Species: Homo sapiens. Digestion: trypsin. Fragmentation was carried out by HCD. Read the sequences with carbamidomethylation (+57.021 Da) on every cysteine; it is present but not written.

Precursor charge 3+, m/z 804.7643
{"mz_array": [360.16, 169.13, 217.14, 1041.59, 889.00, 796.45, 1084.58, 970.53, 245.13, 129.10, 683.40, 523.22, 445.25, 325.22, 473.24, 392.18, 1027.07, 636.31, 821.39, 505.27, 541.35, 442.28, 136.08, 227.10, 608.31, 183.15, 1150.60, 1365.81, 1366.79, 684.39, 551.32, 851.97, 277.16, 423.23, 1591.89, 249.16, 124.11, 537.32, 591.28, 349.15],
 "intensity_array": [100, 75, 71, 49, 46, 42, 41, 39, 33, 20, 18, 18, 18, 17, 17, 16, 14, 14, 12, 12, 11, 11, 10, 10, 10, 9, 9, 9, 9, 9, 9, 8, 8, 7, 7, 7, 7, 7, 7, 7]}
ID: IMDLYGQPEPVKPFLFYRAK - 90%
Elemental formula: C116H174N26O28S; Calculated mass: 2411.2712 Da; Mass error: -0.0 ppm; Intensity explained: 82%; Protein match: Interleukin-36 gamma (IL36G, Q9NZH8); Location: 104-123; Neutral mass: 2411.271 Da; Residues the ladder does not order: I1-M2, G6-Q7, P8-E9, P10-K12, P13-L15, Y17-K20
Matched peaks: 129.10 -> y1-H2O, 136.08 -> immonium Y, 217.14 -> a2, 227.10 -> internal PE, 245.13 -> b2, 249.16 -> internal LY-CO, 277.16 -> internal LY, 325.22 -> internal PVK, 349.15 -> internal YGQ, 360.16 -> b3, 392.18 -> internal DLY, 423.23 -> internal PEPV, 445.25 -> a4, 473.24 -> b4, 523.22 -> internal MDLY, 537.32 -> y4, 551.32 -> internal PEPVK, 608.31 -> a5, 636.31 -> b5, 683.40 -> y11(2+), 684.39 -> y5, 796.45 -> y13(2+), 821.39 -> b7, 851.97 -> y14-NH3(2+), 889.00 -> y15(2+), 970.53 -> y16(2+), 1027.07 -> y17(2+), 1041.59 -> y8, 1084.58 -> y18(2+), 1365.81 -> y11, 1591.89 -> y13